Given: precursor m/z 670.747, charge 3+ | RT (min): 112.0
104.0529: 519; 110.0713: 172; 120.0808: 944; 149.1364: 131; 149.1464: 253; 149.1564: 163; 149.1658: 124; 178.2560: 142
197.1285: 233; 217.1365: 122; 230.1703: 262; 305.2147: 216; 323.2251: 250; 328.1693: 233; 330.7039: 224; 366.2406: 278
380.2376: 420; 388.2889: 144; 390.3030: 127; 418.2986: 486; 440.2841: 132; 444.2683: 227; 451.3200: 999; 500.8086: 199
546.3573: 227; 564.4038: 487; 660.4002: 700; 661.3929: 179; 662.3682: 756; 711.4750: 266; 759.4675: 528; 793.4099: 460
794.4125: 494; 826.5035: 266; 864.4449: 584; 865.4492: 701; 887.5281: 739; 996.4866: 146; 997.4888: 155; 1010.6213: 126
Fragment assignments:
m/z 451.32: y1 +K(+304.21)
m/z 564.40: y2 +L
m/z 711.48: y3 +F
m/z 826.50: y4 +D
m/z 1010.62: y6 +AL
m/z 418.30: b1 +(+304.21)-L
m/z 546.36: b2 +Q
m/z 660.40: b3 +N
m/z 759.47: b4 +V
m/z 887.53: b5 +Q
m/z 390.30: a1
m/z 120.08: Imm-F
m/z 305.21: tag ion
Best candidate: (+304.21)-LQNVQIALDFLK(+304.21)
Confidence in the match: 0.99
PTMs: a TMTpro tag on the N-terminus and a TMTpro tag on K12
Chemical formula: C81[13C]14H158N18[15N]4O24
Calculated mass: 2009.2170 Da
Intensity explained: 44%
Cleavages seen: 10 of 11
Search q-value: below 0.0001
Neutral mass: 2009.219 Da
Residues whose order the peaks leave open: A7-L8

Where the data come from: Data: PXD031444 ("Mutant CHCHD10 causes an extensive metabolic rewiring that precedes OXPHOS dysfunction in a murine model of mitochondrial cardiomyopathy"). Sample: Mus musculus. Experimental condition: material: heart. The proteins underwent trypsin digestion. Spectra from Orbitrap Fusion Lumos, fragmentation method HCD.